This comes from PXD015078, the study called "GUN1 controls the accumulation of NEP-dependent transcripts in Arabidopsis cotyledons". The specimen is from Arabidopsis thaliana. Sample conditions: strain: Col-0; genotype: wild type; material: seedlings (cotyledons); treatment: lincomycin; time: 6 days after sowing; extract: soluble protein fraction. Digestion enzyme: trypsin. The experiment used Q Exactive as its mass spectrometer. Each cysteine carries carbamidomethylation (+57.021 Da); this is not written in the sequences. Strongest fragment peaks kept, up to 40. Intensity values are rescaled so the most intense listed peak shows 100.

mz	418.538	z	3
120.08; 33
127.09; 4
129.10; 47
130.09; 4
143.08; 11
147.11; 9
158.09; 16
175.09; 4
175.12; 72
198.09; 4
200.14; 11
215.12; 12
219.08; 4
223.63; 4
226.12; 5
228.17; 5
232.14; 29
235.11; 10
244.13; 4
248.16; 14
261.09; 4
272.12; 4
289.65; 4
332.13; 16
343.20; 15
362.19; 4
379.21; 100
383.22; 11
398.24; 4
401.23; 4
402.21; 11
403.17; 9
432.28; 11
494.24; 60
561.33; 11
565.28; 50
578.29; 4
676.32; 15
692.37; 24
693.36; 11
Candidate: VKDMSQADFGR (98%)
Mods: none | Chemical formula: C52H84N16O18S | Calculated monoisotopic mass: 1252.5870 Da | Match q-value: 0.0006 | Neutral mass: 1252.592 Da | Residues the ladder does not order: V1-K2, M4-Q6
Fragment assignments: y(3) (379.21), y(1) (175.12), y(4) (494.24), y(5) (565.28), F immonium (120.08), y(2) (232.14), y(1)-NH3 (158.09), y(6)-NH3 (676.32), b(3) (343.20), y(2)-NH3 (215.12), b(2) (228.17), y(3)-NH3 (362.19), internal MS (219.08), internal KD (244.13)